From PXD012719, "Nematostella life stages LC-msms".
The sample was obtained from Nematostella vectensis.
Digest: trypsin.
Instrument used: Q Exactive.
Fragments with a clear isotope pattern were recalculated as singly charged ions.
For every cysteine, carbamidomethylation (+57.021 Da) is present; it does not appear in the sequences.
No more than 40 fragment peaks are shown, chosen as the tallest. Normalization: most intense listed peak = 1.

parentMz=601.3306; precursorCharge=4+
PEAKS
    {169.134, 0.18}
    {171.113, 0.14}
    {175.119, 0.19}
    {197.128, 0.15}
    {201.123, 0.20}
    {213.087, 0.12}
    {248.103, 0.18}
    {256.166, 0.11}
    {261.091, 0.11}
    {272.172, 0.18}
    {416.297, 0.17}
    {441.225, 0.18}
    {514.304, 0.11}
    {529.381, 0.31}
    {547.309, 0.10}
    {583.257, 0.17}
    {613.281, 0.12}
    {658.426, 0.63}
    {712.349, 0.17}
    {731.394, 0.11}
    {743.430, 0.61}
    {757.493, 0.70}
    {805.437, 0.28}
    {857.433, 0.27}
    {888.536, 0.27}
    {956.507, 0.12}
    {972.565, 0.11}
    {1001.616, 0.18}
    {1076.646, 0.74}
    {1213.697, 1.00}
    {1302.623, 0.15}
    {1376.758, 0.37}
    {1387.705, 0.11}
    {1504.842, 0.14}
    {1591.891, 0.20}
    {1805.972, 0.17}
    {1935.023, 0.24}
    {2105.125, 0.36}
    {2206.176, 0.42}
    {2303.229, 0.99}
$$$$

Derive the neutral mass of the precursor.
2401.293 Da. Working: subtract the proton mass 1.00728 from the m/z, then multiply by 4.

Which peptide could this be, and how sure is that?
- VPTGLEDVSKYPDLMVELLKR 0.99

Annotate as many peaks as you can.
- a2, 169.134
- internal GL, 171.113
- y1, 175.119
- b2, 197.128
- internal PD, 213.087
- y3, 416.297
- y4, 529.381
- internal PTGLED, 613.281
- y5, 658.426
- b7, 712.349
- y6, 757.493
- y7, 888.536
- y8, 1001.616
- y10, 1213.697
- y11, 1376.758
- y12, 1504.842
- y13, 1591.891
- y15, 1805.972
- y16, 1935.023
- y18, 2105.125
- y19, 2206.176
- y20, 2303.229

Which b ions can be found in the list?
b2 and b7.

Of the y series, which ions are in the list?
y1, y3, y4, y5, y6, y7, y8, y10, y11, y12, y13, y15, y16, y18, y19 and y20.